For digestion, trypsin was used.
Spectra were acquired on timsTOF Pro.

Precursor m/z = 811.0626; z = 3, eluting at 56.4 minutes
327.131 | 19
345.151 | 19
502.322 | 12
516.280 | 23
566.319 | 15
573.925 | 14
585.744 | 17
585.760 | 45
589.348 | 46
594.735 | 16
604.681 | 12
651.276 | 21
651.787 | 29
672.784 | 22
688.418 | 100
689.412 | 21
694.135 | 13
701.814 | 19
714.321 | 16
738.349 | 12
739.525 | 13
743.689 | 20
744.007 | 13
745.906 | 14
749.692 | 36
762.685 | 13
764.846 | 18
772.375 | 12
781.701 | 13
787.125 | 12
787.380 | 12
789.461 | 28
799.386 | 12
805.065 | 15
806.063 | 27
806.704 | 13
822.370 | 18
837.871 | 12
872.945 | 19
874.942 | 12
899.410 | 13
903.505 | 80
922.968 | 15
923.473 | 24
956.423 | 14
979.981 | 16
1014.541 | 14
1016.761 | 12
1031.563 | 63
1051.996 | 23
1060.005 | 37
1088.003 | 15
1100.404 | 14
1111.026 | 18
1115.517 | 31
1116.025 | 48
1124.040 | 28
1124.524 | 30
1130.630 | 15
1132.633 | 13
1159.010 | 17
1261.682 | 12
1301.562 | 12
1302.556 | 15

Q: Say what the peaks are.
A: 502.32 = y4, 516.28 = y9^2, 585.76 = b10^2, 589.35 = y5, 651.28 = b11^2, 688.42 = y6, 749.69 = y19^3, 764.85 = b13^2, 787.38 = y20^3, 789.46 = y7, 805.07 = precursor-H2O^3, 872.95 = y15^2, 903.51 = y8, 956.42 = b17-H2O^2, 979.98 = y17^2, 1014.54 = y9-NH3, 1031.56 = y9, 1060.01 = y18^2, 1115.52 = y19-NH3^2, 1116.03 = y19-NH3^2 13C, 1124.04 = y19^2, 1130.63 = y10, 1261.68 = y11, 1301.56 = b11, 1302.56 = b11 13C

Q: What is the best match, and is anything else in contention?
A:
* AIQC[Carbamidomethyl]DVRDPDMVQNTVSELIK | 99%